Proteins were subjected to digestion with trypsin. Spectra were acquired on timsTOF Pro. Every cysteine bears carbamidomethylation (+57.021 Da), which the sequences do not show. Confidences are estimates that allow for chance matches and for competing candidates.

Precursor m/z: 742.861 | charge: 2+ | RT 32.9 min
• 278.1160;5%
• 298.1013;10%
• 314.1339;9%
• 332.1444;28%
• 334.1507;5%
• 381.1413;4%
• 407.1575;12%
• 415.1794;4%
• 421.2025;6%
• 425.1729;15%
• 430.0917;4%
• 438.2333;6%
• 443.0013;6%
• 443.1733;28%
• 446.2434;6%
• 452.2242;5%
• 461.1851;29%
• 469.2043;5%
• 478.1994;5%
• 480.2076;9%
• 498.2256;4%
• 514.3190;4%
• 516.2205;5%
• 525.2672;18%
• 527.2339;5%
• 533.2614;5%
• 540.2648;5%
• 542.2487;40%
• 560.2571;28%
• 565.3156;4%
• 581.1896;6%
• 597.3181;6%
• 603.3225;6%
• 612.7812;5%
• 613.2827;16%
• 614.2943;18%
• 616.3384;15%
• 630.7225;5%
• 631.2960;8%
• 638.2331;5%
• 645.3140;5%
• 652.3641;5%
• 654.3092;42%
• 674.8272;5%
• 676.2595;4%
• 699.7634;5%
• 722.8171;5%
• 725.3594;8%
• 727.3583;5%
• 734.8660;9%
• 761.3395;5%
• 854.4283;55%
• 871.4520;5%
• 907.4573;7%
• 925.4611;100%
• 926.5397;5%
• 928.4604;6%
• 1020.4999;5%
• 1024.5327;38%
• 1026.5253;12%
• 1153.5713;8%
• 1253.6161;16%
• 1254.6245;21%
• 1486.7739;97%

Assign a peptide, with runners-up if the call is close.
ETTEVALSESQYK, 99%

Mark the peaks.
314.13 (b3-H2O), 332.14 (b3), 421.20 (y3-NH3), 438.23 (y3), 443.17 (b4-H2O), 461.19 (b4), 525.27 (y4), 542.25 (b5-H2O), 560.26 (b5), 613.28 (b6-H2O), 631.30 (b6), 654.31 (y5), 854.43 (y7), 907.46 (y8-H2O), 925.46 (y8), 1024.53 (y9), 1153.57 (y10), 1254.62 (y11)

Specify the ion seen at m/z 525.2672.
You are looking at y4 at m/z 525.2672, which corresponds to the last 4 residues (SQYK), charge 1+.

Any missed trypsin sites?
No.